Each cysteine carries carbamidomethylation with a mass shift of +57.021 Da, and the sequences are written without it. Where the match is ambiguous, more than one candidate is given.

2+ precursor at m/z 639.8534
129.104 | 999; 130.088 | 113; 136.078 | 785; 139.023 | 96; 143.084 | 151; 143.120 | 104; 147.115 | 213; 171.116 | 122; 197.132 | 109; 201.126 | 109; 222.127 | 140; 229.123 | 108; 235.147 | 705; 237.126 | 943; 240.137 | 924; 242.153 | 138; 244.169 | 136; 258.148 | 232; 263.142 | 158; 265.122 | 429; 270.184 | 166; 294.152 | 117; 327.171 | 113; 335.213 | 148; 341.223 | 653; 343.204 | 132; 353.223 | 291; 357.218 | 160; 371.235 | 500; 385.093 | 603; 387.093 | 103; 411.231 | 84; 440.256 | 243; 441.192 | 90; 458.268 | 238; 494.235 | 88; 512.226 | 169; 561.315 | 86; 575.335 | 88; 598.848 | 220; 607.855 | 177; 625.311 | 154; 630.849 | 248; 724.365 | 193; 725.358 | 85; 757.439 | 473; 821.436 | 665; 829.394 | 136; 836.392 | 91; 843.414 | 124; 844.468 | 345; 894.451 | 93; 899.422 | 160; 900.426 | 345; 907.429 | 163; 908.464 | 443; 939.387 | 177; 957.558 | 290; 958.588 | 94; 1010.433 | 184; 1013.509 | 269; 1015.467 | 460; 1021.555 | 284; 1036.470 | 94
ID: EKLSPVLAM(+15.99)M(+15.99)K
How sure: confident, 99%
Elemental formula: C55H99N13O17S2
Calculated monoisotopic mass: 1277.6723 Da
Precursor mass error: +15.6 ppm
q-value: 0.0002
Observed mass: 1277.692 Da
Order not shown by the fragments: P5-V6
Interpreted peaks: 129.104 = y_1-H2O; 130.088 = y_1-NH3; 147.115 = y_1; 240.137 = b_2-H2O; 258.148 = b_2; 294.152 = y_2; 353.223 = b_3-H2O; 371.235 = b_3; 440.256 = b_4-H2O; 441.192 = y_3; 458.268 = b_4; 512.226 = y_4; 561.315 = y_5-CH4SO; 575.335 = y_10++; 607.855 = precursor-CH4SO++; 625.311 = y_5; 630.849 = precursor-H2O++; 757.439 = y_7-CH4SO; 821.436 = y_7; 844.468 = y_8-CH4SO; 908.464 = y_8; 957.558 = y_9-CH4SO; 1021.555 = y_9

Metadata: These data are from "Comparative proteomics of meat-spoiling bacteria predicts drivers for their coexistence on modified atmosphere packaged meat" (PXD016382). The sample was digested using trypsin. Instrument: Q Exactive HF-X (fragmentation by HCD).